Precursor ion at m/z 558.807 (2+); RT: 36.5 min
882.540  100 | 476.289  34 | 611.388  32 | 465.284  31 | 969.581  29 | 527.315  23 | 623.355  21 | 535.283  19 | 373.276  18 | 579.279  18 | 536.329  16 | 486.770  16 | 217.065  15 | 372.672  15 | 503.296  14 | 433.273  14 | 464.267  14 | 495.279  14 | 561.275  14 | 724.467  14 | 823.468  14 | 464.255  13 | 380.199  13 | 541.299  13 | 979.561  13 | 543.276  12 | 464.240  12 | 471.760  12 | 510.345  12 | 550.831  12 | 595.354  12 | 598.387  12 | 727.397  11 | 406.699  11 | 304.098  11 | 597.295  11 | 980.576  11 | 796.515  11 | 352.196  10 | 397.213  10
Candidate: M[+15.9949]SSALTHILK (prob. 99%)
PTMs: oxidation on M1; Formula: C48H85N13O15S; Calculated monoisotopic mass: 1115.6009 Da; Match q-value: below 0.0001; Species: Flavobacterium johnsoniae; Observed mass: 1115.599 Da; Residues the ladder does not order: S3-A4, I8-K10
Annotated peaks:
- b2-18, 217.07
- b3-18, 304.10
- int(LTH), 352.20
- b7^2, 372.67
- y3, 373.28
- int(LTHI), 465.28
- y9-18^2, 476.29
- y4, 510.35
- b6-64, 543.28
- y5, 611.39
- y6, 724.47
- y8, 882.54
- y9, 969.58

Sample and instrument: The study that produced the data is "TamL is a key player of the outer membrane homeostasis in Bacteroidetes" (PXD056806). Species sampled: Flavobacterium johnsoniae. The sample: medium: CYE medium. Digest: trypsin. The instrument in this experiment was timsTOF Pro.